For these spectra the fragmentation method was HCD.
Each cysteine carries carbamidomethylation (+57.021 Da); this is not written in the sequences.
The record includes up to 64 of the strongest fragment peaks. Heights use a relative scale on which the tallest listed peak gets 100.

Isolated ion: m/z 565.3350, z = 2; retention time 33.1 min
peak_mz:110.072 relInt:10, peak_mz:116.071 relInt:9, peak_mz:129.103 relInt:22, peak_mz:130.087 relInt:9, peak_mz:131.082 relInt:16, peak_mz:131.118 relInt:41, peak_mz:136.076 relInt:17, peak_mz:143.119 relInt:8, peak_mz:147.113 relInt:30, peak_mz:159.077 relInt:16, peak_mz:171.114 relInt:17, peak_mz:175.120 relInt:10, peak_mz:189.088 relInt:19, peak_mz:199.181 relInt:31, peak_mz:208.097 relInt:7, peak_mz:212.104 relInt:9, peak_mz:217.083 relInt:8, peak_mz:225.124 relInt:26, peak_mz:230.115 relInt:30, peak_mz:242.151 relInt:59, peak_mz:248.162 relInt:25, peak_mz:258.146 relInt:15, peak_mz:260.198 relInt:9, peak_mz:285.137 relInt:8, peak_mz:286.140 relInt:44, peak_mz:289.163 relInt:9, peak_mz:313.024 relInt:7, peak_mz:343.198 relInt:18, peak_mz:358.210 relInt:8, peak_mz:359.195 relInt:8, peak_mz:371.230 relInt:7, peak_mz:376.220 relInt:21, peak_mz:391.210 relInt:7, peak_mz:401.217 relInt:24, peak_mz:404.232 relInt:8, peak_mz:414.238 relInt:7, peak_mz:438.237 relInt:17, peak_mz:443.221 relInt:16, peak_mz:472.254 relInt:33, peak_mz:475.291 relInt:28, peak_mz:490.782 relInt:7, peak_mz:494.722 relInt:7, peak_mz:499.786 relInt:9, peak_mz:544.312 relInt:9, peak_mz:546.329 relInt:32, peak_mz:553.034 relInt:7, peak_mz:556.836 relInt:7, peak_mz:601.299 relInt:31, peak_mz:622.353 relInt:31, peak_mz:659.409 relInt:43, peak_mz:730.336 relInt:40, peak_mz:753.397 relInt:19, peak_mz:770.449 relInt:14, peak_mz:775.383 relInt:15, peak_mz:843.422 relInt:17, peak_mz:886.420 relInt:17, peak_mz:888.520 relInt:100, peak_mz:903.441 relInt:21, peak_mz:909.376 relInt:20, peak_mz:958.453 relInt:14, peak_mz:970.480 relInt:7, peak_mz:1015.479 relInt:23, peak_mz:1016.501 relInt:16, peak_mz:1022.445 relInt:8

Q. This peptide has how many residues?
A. Residues: 10.

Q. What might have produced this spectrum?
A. LQTQLAVQTK
ID confidence: 99%

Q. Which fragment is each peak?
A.
y(1)-H2O+ 129.103
y(1)-NH3+ 130.087
y(1)+ 147.113
b(2)-NH3+ 225.124
b(2)+ 242.151
y(2)+ 248.162
b(3)+ 343.198
y(3)-H2O+ 358.210
y(3)-NH3+ 359.195
y(3)+ 376.220
int TQLA 414.238
y(4)+ 475.291
y(9)-H2O++ 499.786
y(5)+ 546.329
y(6)+ 659.409
y(7)-NH3+ 770.449
y(8)+ 888.520

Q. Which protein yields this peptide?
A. AP-2 complex subunit alpha-1 (AP2A1, O95782), residues 801 to 810.

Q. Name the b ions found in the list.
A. b2 and b3.